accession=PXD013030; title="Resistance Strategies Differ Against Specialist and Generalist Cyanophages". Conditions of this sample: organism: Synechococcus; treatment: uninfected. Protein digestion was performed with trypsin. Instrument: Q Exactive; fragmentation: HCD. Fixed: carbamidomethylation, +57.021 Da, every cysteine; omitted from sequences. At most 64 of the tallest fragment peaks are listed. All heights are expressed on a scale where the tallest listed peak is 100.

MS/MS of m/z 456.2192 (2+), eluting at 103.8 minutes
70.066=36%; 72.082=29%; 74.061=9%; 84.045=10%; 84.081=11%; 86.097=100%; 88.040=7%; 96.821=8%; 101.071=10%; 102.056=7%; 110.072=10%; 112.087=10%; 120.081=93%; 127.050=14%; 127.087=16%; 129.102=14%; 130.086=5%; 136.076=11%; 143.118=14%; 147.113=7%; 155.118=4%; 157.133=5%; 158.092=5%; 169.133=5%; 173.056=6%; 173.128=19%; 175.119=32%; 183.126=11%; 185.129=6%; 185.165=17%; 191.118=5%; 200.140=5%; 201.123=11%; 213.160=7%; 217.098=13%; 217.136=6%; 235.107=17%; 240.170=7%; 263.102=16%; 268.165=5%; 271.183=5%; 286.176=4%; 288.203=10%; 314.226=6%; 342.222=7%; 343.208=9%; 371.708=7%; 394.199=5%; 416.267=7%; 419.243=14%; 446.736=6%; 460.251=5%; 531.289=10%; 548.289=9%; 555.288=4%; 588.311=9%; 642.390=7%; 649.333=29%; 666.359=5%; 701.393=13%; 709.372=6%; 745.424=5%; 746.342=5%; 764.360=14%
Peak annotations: {"y1": 175.119, "y3": 419.243, "y4": 548.289, "y5": 649.333, "y6": 764.360, "b2": 263.102, "y1-NH3": 158.092, "a2": 235.107, "immonium T": 74.061, "immonium E-H2O": 84.045, "immonium L/I": 86.097, "immonium D": 88.040, "immonium E": 102.056, "immonium R-NH3": 112.087, "immonium F": 120.081}
Ranking:
#1 FDTELMR, secure
Modifications: none
Explained intensity: 45%
Bonds covered: 5 of 6
Neutral mass: 910.424 Da
Residues whose order the peaks leave open: L5-M6